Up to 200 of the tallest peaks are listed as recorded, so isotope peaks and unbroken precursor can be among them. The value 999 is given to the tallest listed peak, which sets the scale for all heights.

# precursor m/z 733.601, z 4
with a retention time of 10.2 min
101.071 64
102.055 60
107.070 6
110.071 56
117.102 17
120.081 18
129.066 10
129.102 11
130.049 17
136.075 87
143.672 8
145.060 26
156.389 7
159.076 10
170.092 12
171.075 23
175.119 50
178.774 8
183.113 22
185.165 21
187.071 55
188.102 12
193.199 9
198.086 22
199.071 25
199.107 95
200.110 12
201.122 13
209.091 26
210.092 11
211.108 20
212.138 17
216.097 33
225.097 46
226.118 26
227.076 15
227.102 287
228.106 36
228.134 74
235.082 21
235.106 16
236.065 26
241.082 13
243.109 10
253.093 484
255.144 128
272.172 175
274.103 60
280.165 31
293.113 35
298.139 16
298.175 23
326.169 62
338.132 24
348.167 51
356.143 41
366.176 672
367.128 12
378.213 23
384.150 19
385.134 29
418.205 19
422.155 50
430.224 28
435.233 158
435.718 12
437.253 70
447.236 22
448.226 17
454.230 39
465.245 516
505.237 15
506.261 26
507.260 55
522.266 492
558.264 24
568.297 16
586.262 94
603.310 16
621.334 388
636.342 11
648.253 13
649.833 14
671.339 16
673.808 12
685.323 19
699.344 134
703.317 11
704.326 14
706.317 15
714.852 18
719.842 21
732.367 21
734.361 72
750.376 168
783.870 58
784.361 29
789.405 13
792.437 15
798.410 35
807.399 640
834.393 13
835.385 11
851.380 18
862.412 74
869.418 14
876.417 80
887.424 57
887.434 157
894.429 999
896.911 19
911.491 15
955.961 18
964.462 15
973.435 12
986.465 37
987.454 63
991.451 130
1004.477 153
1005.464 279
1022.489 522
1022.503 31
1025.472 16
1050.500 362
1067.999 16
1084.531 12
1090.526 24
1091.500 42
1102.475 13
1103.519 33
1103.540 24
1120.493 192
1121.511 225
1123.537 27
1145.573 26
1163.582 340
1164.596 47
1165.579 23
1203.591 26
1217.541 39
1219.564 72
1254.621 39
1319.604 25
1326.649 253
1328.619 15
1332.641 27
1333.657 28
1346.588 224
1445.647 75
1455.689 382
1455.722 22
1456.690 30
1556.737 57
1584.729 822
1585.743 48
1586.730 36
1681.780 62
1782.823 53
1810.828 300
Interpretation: DHLVPSTHYIYEEPEVQSGEVSYPR
ID confidence: 0.99
Also possible: none
Modified residues: none
Bonds covered: 21 of 24
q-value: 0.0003
Neutral mass: 2930.375 Da
Annotation: [(101.071, "immonium Q"), (102.055, "immonium E"), (110.071, "immonium H"), (136.075, "immonium Y"), (145.060, "internal SG"), (159.076, "internal GE-CO"), (175.119, "y1"), (187.071, "internal GE"), (188.102, "internal QS-CO"), (198.086, "internal QS-H2O"), (199.107, "internal EP-CO"), (200.110, "internal EP-CO M+1"), (209.091, "internal EP-H2O"), (216.097, "internal QS"), (225.097, "a2"), (227.102, "internal EP"), (228.106, "internal EP M+1"), (228.134, "internal VQ"), (235.082, "b2-H2O"), (253.093, "b2"), (255.144, "y2-NH3"), (272.172, "y2"), (274.103, "internal SGE"), (293.113, "internal YE"), (326.169, "internal PEV"), (338.132, "internal EEP-H2O"), (348.167, "b3-H2O"), (356.143, "internal EEP"), (366.176, "b3"), (418.205, "y3-NH3"), (422.155, "internal YEE"), (435.233, "y3"), (437.253, "a4"), (447.236, "b4-H2O"), (454.230, "internal PEVQ"), (465.245, "b4"), (505.237, "y4-NH3"), (522.266, "y4"), (586.262, "internal PSTHY"), (621.334, "y5"), (699.344, "internal PSTHYI"), (750.376, "b7"), (783.870, "b13-H2O 2+"), (807.399, "y7"), (869.418, "b8-H2O"), (876.417, "y8-H2O"), (887.434, "b8"), (894.429, "y8"), (896.911, "b15-H2O 2+"), (1004.477, "y9-H2O"), (1005.464, "y9-NH3"), (1022.489, "y9"), (1022.503, "a9"), (1050.500, "b9"), (1091.500, "b19 2+"), (1103.540, "y10-H2O"), (1145.573, "b10-H2O"), (1163.582, "b10"), (1326.649, "b11"), (1455.689, "b12"), (1456.690, "b12 M+1"), (1556.737, "a13"), (1584.729, "b13"), (1585.743, "b13 M+1"), (1681.780, "b14"), (1782.823, "a15"), (1810.828, "b15")]

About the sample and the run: Protein digestion was performed with trypsin. Instrument used: Orbitrap Fusion Lumos.